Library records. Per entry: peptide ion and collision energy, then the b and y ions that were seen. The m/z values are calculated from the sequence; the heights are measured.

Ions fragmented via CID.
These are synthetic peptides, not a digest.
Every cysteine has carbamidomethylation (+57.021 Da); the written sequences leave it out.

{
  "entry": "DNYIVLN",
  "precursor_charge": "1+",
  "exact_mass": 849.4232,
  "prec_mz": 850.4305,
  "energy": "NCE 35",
  "masses": [345.213, 393.140, 458.297, 506.225, 605.293, 621.361, 718.377, 735.404],
  "heights": [4, 10, 4, 28, 74, 7, 100, 8],
  "label": ["y_3", "b_3", "y_4", "b_4", "b_5", "y_5", "b_6", "y_6"]
}

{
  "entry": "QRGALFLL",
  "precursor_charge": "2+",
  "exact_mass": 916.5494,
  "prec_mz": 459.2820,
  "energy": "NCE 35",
  "masses": [132.102, 245.186, 337.193, 392.254, 393.735, 413.226, 505.338, 526.310, 673.378, 786.462],
  "heights": [1, 16, 3, 7, 100, 6, 2, 8, 27, 19],
  "label": ["y_1", "y_2", "b_6(2+)", "y_3", "b_7(2+)", "b_4", "y_4", "b_5", "b_6", "b_7"]
}

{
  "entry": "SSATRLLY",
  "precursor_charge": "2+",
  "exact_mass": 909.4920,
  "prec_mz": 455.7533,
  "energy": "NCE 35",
  "masses": [175.071, 182.081, 246.108, 295.165, 308.674, 347.156, 365.216, 368.721, 408.249, 412.237, 503.257, 564.350, 616.341, 665.398, 729.425, 736.435],
  "heights": [7, 49, 1, 10, 2, 6, 23, 6, 3, 2, 7, 5, 16, 12, 100, 25],
  "label": ["b_2", "y_1", "b_3", "y_2", "b_6(2+)", "b_4", "b_7(2+)", "y_6(2+)", "y_3", "y_7(2+)", "b_5", "y_4", "b_6", "y_5", "b_7", "y_6"]
}

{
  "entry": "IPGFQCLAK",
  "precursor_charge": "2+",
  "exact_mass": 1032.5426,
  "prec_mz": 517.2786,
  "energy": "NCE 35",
  "masses": [211.144, 460.737, 619.323, 823.413, 887.444, 920.466],
  "heights": [1, 100, 3, 12, 2, 5],
  "label": ["b_2", "y_8(2+)", "y_5", "y_7", "b_8", "y_8"]
}

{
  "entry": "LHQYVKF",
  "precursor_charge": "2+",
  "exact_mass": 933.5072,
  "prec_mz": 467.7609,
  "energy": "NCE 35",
  "masses": [166.086, 251.150, 294.181, 379.209, 385.221, 393.250, 411.219, 542.272, 556.313, 641.341, 684.372, 769.436, 821.430],
  "heights": [21, 84, 24, 17, 14, 8, 75, 12, 18, 100, 75, 17, 3],
  "label": ["y_1", "b_2", "y_2", "b_3", "b_6(2+)", "y_3", "y_6(2+)", "b_4", "y_4", "b_5", "y_5", "b_6", "y_6"]
}

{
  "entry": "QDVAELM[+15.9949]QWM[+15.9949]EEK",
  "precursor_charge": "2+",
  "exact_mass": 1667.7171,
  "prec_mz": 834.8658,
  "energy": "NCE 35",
  "masses": [244.093, 276.155, 343.161, 405.198, 414.198, 433.689, 507.207, 543.241, 552.233, 563.749, 628.270, 656.325, 663.789, 713.323, 738.313, 770.837, 803.360, 866.371, 931.419, 1013.407, 1117.498, 1126.491, 1255.533, 1264.534, 1326.570, 1393.576, 1425.639, 1522.619],
  "heights": [5, 8, 21, 23, 10, 10, 8, 18, 36, 10, 13, 21, 31, 28, 67, 69, 64, 69, 18, 100, 13, 87, 54, 18, 36, 10, 13, 18],
  "label": ["b_2", "y_2", "b_3", "y_3", "b_4", "y_6(2+)", "y_7(2+)", "b_5", "y_4", "y_8(2+)", "y_9(2+)", "b_6", "y_10(2+)", "y_11(2+)", "y_5", "y_12(2+)", "b_7", "y_6", "b_8", "y_7", "b_9", "y_8", "y_9", "b_10", "y_10", "b_11", "y_11", "b_12"]
}

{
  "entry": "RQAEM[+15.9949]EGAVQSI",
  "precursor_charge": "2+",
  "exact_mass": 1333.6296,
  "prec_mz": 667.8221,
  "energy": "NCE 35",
  "masses": [219.134, 285.167, 347.193, 356.204, 381.166, 409.677, 445.195, 446.261, 485.247, 494.729, 517.298, 558.759, 574.320, 602.275, 632.282, 703.362, 761.325, 818.346, 850.398, 889.383, 979.440, 988.452, 1050.477, 1116.510],
  "heights": [11, 4, 29, 5, 1, 3, 20, 14, 17, 56, 2, 79, 6, 68, 14, 4, 14, 7, 5, 59, 2, 100, 2, 30],
  "label": ["y_2", "b_2", "y_3", "b_3", "b_6(2+)", "b_7(2+)", "b_8(2+)", "y_4", "b_4", "b_9(2+)", "y_5", "b_10(2+)", "y_6", "b_11(2+)", "b_5", "y_7", "b_6", "b_7", "y_8", "b_8", "y_9", "b_9", "y_10", "b_10"]
}

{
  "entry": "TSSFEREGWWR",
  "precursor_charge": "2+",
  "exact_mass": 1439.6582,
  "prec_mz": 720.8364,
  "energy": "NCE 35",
  "masses": [361.198, 423.187, 445.225, 447.701, 509.746, 540.741, 547.278, 552.230, 583.281, 604.299, 626.797, 633.781, 670.313, 708.331, 733.342, 837.374, 889.443, 894.395, 1018.485, 1080.474, 1266.554],
  "heights": [15, 2, 79, 2, 6, 4, 15, 4, 23, 100, 26, 9, 17, 19, 43, 49, 6, 11, 4, 38, 49],
  "label": ["y_2", "b_4", "y_6(2+)", "b_8(2+)", "y_7(2+)", "b_9(2+)", "y_3", "b_5", "y_8(2+)", "y_4", "y_9(2+)", "b_10(2+)", "y_10(2+)", "b_6", "y_5", "b_7", "y_6", "b_8", "y_7", "b_9", "b_10"]
}

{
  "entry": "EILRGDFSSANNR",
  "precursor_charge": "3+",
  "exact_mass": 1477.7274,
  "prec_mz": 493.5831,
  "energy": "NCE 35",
  "masses": [175.119, 237.625, 281.141, 289.162, 324.657, 398.191, 403.205, 416.222, 455.704, 459.738, 474.242, 484.215, 503.254, 512.319, 538.772, 561.274, 562.266, 569.341, 595.794, 618.808, 648.306, 675.350, 831.436],
  "heights": [10, 5, 38, 10, 43, 19, 86, 10, 14, 14, 76, 38, 10, 5, 14, 100, 38, 5, 10, 29, 43, 10, 5],
  "label": ["y_1", "y_4(2+)", "y_5(2+)", "y_2", "y_6(2+)", "y_7(2+)", "y_3", "b_7(2+)", "y_8(2+)", "b_8(2+)", "y_4", "y_9(2+)", "b_9(2+)", "b_4", "b_10(2+)", "y_5", "y_10(2+)", "b_5", "b_11(2+)", "y_11(2+)", "y_6", "y_12(2+)", "b_7"]
}

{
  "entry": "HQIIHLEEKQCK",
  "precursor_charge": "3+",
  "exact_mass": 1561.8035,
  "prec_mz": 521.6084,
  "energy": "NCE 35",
  "masses": [266.125, 282.152, 307.143, 315.180, 346.673, 371.722, 379.209, 411.195, 435.202, 436.243, 467.737, 492.293, 500.764, 536.266, 563.297, 564.812, 592.808, 629.352, 649.350, 692.340, 708.856, 713.380, 742.436, 821.382, 871.478, 934.466, 1000.521, 1071.525],
  "heights": [18, 1, 8, 47, 5, 16, 8, 3, 9, 38, 58, 26, 15, 15, 14, 14, 14, 49, 78, 28, 15, 100, 3, 30, 5, 16, 3, 3],
  "label": ["b_2", "y_4(2+)", "y_2", "b_5(2+)", "y_5(2+)", "b_6(2+)", "b_3", "y_6(2+)", "y_3", "b_7(2+)", "y_7(2+)", "b_4", "b_8(2+)", "y_8(2+)", "y_4", "b_9(2+)", "y_9(2+)", "b_5", "y_10(2+)", "y_5", "b_11(2+)", "y_11(2+)", "b_6", "y_6", "b_7", "y_7", "b_8", "y_8"]
}

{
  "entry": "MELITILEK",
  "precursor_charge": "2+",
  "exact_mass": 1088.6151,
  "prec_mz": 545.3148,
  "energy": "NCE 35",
  "masses": [261.090, 276.155, 374.174, 389.239, 415.273, 487.258, 502.324, 588.306, 603.371, 701.390, 716.455, 814.474, 829.539, 943.517, 958.582],
  "heights": [44, 2, 28, 5, 2, 14, 8, 3, 42, 2, 42, 2, 100, 2, 15],
  "label": ["b_2", "y_2", "b_3", "y_3", "y_7(2+)", "b_4", "y_4", "b_5", "y_5", "b_6", "y_6", "b_7", "y_7", "b_8", "y_8"]
}

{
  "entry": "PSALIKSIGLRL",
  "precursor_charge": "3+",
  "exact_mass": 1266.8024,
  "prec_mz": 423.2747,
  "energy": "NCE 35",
  "masses": [185.092, 201.147, 256.129, 286.200, 288.203, 305.700, 329.716, 349.216, 369.213, 393.763, 401.287, 405.758, 434.269, 450.305, 458.309, 482.297, 506.848, 542.366, 568.861, 571.393, 585.882, 610.392, 658.425, 697.424, 786.520],
  "heights": [13, 10, 9, 3, 2, 10, 17, 21, 26, 33, 68, 73, 1, 13, 87, 39, 20, 100, 3, 26, 90, 17, 44, 2, 5],
  "label": ["b_2", "y_3(2+)", "b_3", "y_5(2+)", "y_2", "b_6(2+)", "y_6(2+)", "b_7(2+)", "b_4", "y_7(2+)", "y_3", "b_8(2+)", "b_9(2+)", "y_8(2+)", "y_4", "b_5", "y_9(2+)", "y_10(2+)", "b_11(2+)", "y_5", "y_11(2+)", "b_6", "y_6", "b_7", "y_7"]
}

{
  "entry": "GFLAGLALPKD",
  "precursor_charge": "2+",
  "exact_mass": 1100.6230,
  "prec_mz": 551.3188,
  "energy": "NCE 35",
  "masses": [205.097, 262.140, 318.181, 359.193, 389.218, 446.240, 449.274, 472.277, 484.800, 522.808, 543.314, 559.324, 630.361, 656.398, 713.419, 743.445, 784.456, 840.498, 897.540, 968.593],
  "heights": [5, 4, 13, 89, 14, 6, 23, 30, 28, 38, 15, 10, 26, 6, 28, 100, 23, 6, 9, 4],
  "label": ["b_2", "y_2", "b_3", "y_3", "b_4", "b_5", "y_9(2+)", "y_4", "b_10(2+)", "y_10(2+)", "y_5", "b_6", "b_7", "y_6", "y_7", "b_8", "y_8", "b_9", "y_9", "b_10"]
}

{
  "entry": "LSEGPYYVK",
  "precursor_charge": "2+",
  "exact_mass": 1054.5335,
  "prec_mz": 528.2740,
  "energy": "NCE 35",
  "masses": [201.123, 246.181, 330.166, 335.184, 387.187, 409.245, 428.216, 471.732, 484.240, 572.308, 647.304, 669.361, 726.382, 810.367, 855.425, 909.435, 942.457],
  "heights": [29, 10, 6, 2, 7, 12, 10, 13, 1, 2, 3, 26, 73, 4, 100, 8, 31],
  "label": ["b_2", "y_2", "b_3", "y_5(2+)", "b_4", "y_3", "y_7(2+)", "y_8(2+)", "b_5", "y_4", "b_6", "y_5", "y_6", "b_7", "y_7", "b_8", "y_8"]
}